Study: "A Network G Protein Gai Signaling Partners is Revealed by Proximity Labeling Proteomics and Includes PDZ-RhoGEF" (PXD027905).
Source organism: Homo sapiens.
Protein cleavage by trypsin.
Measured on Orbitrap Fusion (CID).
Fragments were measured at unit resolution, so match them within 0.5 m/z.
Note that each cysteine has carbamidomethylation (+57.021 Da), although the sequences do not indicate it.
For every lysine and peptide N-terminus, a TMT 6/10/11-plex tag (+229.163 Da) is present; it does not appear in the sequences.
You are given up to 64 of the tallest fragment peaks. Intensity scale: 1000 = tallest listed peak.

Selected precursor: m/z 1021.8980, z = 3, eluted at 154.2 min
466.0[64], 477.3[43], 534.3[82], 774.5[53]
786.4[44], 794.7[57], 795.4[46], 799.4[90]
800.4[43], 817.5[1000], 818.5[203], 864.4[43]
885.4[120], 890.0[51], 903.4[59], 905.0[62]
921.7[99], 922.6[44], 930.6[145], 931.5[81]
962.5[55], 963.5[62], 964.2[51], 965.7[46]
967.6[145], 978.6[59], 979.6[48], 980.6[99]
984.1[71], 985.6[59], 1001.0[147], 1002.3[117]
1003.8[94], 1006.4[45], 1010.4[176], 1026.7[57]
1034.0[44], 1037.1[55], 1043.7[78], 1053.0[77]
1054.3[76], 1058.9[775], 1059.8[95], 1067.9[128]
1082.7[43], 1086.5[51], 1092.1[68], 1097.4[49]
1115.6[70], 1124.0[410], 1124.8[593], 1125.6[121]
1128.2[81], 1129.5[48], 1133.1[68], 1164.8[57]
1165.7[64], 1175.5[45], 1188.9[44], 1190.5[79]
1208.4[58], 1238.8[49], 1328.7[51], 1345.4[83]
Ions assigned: 477.3 y2; 534.3 y3; 774.5 b5; 817.5 y6; 818.5 y6 isotope; 930.6 y7; 931.5 y7 isotope; 967.6 b14^2+; 1043.7 y8; 1058.9 b16-18^2+; 1067.9 b16^2+; 1124.0 b17^2+; 1165.7 b8; 1328.7 b9
Candidate sequences:
  GFLVQFPFYFLSEESLLPSVGTK | 90%
Modifications: only the fixed ones
Molecular formula: C143[13C]8H225N27[15N]2O38
Precursor error: -1.7 ppm
Intensity explained: 45%
Cleavages seen: 9 of 22
Order not shown by the fragments: G1-Q5, F6-F8, F10-E14, P18-V20, T22-K23